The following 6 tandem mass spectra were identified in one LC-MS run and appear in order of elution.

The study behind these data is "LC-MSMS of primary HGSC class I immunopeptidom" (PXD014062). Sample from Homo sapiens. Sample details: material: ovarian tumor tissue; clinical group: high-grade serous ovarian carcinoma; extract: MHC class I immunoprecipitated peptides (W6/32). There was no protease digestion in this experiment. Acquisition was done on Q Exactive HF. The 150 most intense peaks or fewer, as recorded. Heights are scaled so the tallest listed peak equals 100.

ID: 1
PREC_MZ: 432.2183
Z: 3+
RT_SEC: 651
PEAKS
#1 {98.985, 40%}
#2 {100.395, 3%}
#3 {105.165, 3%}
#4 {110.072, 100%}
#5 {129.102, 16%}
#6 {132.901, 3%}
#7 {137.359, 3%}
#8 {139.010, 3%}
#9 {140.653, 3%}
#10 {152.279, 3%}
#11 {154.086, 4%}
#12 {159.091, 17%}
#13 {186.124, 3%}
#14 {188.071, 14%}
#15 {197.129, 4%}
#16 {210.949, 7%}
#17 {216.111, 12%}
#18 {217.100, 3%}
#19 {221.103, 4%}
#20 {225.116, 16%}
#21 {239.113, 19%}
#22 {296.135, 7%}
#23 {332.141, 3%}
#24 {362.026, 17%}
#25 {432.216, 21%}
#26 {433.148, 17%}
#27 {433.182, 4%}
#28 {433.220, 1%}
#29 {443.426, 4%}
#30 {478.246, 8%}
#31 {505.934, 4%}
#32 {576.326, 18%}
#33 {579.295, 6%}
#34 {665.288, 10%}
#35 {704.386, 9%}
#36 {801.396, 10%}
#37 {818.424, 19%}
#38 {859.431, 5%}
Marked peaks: y4 576.326 | y5 704.386 | y6 818.424 | y7^2 478.246 | y9^2 579.295 | b2 239.113 | b5^2 296.135 | y6-NH3 801.396 | b2-H2O 221.103 | precursor^3 432.216 | imm(H) 110.072 | imm(W) 159.091
Proposed peptide: HTTHNQSRKW - 99%
Precursor neutral mass: 1293.633 Da

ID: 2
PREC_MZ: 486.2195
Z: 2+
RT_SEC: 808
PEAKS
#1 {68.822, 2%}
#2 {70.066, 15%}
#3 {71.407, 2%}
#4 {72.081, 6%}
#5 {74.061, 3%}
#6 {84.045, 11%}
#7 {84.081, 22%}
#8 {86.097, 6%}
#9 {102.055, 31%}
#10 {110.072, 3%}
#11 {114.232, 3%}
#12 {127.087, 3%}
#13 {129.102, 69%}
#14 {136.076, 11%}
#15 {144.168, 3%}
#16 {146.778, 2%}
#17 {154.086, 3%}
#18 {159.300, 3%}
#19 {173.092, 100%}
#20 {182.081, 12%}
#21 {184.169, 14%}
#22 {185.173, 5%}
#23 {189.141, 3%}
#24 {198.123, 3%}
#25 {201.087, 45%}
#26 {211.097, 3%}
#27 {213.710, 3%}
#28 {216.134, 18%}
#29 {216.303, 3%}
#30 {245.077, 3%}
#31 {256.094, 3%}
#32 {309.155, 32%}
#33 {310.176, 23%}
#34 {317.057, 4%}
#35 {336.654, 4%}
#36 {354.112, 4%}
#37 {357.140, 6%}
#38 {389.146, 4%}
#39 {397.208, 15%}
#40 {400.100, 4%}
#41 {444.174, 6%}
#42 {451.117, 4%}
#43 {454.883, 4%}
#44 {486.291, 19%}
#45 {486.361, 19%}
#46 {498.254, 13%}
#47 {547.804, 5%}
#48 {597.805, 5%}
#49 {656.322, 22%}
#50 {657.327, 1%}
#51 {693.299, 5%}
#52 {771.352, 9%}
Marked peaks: y1 182.081 | y2 310.176 | y3 397.208 | y4 498.254 | y6 656.322 | y7 771.352 | b2 201.087 | a2 173.092 | int. SK-H2O 198.123 | int. SK 216.134 | int. ED 245.077 | imm(T) 74.061 | imm(E-H2O) 84.045 | imm(K-NH3) 84.081 | imm(E) 102.055 | imm(Y) 136.076 | y6 M+1 657.327
Proposed peptide: AEDGTTSKY - 99%
Precursor neutral mass: 970.424 Da

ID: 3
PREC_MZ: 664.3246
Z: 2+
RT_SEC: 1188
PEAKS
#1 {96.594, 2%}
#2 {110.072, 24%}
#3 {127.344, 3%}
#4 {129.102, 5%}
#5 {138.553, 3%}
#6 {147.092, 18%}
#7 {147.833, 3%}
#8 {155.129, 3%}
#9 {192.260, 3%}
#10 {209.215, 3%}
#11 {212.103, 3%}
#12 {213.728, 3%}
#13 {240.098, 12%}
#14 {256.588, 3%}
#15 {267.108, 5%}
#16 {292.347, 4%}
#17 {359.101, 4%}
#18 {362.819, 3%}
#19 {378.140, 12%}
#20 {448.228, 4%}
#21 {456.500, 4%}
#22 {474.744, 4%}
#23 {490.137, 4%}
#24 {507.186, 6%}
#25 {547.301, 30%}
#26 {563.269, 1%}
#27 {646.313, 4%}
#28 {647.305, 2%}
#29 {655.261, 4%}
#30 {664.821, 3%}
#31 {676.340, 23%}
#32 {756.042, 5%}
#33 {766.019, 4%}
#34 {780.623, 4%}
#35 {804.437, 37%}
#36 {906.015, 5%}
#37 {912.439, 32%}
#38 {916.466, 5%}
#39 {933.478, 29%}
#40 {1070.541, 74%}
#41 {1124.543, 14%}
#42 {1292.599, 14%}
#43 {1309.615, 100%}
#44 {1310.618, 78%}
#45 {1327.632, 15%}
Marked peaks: y3 448.228 | y4 547.301 | y5 676.340 | y6 804.437 | y7 933.478 | y8 1070.541 | y7-NH3 916.466 | b2-H2O 240.098 | b3-NH3 378.140 | b4-NH3 507.186 | precursor 1327.632 | int. EH 267.108 | imm(H) 110.072
Proposed peptide: QEHEKEVRSW - 99%
Precursor neutral mass: 1326.635 Da

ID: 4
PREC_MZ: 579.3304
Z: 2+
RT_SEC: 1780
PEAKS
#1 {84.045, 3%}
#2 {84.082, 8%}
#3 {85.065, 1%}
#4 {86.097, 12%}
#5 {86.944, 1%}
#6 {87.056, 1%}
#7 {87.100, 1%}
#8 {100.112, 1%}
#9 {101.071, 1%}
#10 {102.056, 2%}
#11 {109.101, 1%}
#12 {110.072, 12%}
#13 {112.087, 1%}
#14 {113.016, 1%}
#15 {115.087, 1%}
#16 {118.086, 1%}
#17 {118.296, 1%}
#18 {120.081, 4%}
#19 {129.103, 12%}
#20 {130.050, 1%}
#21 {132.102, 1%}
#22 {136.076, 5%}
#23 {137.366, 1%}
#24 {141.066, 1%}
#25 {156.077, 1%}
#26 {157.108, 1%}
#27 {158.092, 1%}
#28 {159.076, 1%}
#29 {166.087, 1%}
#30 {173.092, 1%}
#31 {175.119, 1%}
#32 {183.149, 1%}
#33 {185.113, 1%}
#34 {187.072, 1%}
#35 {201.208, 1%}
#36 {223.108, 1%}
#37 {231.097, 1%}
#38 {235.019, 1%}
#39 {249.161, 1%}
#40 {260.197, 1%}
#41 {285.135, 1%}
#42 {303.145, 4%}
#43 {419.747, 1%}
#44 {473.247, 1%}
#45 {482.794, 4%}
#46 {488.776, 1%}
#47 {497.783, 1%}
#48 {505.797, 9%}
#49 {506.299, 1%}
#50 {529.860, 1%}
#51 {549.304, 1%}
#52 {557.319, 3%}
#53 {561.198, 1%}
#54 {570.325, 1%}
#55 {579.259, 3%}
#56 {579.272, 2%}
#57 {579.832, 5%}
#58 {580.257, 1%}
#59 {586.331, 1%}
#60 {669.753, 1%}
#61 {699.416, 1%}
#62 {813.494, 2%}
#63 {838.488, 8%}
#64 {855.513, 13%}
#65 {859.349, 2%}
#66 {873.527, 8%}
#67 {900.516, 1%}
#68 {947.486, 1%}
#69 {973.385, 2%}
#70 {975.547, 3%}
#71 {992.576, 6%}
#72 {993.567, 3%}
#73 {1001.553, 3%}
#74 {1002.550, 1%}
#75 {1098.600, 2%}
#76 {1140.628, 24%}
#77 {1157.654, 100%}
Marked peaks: y1 166.087 | y2 303.145 | y8 1001.553 | b4 473.247 | b5 586.331 | b6 699.416 | b7 855.513 | b8 992.576 | y2-H2O 285.135 | b7-NH3 838.488 | b7-NH3^2 419.747 | b8-NH3 975.547 | precursor-H2O^2 570.325 | precursor 1157.654 | imm(L/I) 86.097 | imm(N) 87.056 | imm(H) 110.072 | imm(R-NH3) 112.087 | imm(F) 120.081 | imm(L/I) M+1 87.100 | y8 M+1 1002.550
Proposed peptide: RTTNLIRHF - 99%
Precursor neutral mass: 1156.646 Da

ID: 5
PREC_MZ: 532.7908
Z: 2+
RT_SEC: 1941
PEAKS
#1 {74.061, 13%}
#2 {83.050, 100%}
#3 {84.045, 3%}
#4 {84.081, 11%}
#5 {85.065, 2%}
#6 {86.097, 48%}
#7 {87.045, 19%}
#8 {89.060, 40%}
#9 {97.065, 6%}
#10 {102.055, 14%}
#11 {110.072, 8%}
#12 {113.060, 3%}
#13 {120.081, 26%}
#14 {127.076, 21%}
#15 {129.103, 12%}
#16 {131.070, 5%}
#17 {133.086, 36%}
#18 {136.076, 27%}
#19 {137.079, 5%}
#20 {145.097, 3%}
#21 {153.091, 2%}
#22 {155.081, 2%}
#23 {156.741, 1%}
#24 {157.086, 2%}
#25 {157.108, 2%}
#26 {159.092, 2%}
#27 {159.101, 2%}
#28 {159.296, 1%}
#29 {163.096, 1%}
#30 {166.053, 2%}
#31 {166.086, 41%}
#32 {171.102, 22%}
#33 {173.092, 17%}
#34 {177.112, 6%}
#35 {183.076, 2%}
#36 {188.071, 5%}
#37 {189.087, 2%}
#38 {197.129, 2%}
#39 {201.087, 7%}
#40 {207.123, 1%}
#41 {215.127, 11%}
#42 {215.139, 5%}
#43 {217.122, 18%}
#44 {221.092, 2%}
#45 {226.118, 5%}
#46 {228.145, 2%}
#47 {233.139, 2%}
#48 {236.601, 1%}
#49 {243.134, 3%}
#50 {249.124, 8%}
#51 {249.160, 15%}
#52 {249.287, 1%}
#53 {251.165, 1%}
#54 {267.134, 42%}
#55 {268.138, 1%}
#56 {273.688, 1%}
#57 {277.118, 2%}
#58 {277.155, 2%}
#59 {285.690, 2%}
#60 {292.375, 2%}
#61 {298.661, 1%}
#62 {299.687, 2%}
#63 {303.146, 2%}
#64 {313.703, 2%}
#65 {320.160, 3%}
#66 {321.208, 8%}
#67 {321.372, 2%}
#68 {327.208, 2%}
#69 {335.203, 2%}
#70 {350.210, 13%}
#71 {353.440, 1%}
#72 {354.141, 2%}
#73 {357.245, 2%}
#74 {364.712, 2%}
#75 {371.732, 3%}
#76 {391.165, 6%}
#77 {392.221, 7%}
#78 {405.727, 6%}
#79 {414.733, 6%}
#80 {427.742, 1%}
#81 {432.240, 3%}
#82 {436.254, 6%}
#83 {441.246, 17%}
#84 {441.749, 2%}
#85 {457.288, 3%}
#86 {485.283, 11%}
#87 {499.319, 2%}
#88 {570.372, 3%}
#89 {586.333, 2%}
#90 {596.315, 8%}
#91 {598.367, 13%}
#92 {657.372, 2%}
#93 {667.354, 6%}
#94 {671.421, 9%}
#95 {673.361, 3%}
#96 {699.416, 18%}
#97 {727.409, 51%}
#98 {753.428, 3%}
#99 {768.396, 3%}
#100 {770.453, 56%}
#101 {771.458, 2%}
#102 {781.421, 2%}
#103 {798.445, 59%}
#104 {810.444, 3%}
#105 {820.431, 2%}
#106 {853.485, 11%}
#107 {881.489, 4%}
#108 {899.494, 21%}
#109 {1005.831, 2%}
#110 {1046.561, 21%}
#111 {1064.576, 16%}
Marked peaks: y1 166.086 | y2 267.134 | b2 228.145 | b4 485.283 | b5 598.367 | b5^2 299.687 | b6 727.409 | b7 798.445 | b8 899.494 | y2-H2O 249.124 | y3-H2O 320.160 | b7-NH3 781.421 | b8-H2O 881.489 | b8-H2O^2 441.246 | a4 457.288 | a5 570.372 | a6 699.416 | a7 770.453 | precursor 1064.576 | imm(T) 74.061 | imm(E-H2O) 84.045 | imm(K-NH3) 84.081 | imm(L/I) 86.097 | imm(E) 102.055 | imm(F) 120.081 | y2 M+1 268.138 | b8-H2O^2 M+1 441.749 | a7 M+1 771.458
Proposed peptide: RAKELEATF - 99%
Precursor neutral mass: 1063.567 Da

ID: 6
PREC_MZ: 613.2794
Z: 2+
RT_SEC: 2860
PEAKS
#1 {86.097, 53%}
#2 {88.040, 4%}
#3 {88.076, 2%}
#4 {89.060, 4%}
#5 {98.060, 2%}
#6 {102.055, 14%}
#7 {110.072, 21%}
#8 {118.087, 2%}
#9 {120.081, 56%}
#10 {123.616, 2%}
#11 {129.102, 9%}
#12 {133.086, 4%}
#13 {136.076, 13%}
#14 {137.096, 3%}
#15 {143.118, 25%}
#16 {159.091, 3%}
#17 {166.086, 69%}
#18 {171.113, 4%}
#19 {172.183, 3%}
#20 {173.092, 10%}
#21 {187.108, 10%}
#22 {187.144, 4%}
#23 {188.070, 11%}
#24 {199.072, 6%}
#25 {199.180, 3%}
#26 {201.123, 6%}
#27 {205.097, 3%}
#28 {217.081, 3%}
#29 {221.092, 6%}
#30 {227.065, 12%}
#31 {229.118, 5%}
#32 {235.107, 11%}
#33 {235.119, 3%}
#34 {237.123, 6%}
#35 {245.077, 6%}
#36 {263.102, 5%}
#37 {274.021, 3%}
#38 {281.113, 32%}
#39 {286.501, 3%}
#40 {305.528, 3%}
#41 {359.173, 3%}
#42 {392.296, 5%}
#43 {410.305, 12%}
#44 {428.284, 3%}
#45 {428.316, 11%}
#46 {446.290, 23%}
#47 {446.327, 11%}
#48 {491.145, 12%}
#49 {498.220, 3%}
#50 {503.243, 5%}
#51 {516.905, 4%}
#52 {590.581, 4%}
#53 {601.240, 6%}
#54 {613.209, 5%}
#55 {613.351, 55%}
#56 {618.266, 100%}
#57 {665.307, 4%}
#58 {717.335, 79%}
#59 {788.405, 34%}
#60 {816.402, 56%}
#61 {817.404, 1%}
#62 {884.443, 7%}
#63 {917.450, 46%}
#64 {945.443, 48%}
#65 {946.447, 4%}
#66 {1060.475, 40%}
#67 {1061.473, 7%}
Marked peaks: y1 166.086 | y2 281.113 | b4 503.243 | b5 618.266 | b6 717.335 | b6^2 359.173 | b7 816.402 | b8 945.443 | b9 1060.475 | y2-H2O 263.102 | b5-NH3 601.240 | a7 788.405 | a8 917.450 | int. VE-CO 201.123 | int. ED-CO 217.081 | int. ED-H2O 227.065 | int. VE 229.118 | int. ED 245.077 | imm(D) 88.040 | imm(E) 102.055 | imm(F) 120.081 | b7 M+1 817.404 | b8 M+1 946.447 | b9 M+1 1061.473
Proposed peptide: RSMQDVVEDF - 99%
Precursor neutral mass: 1224.544 Da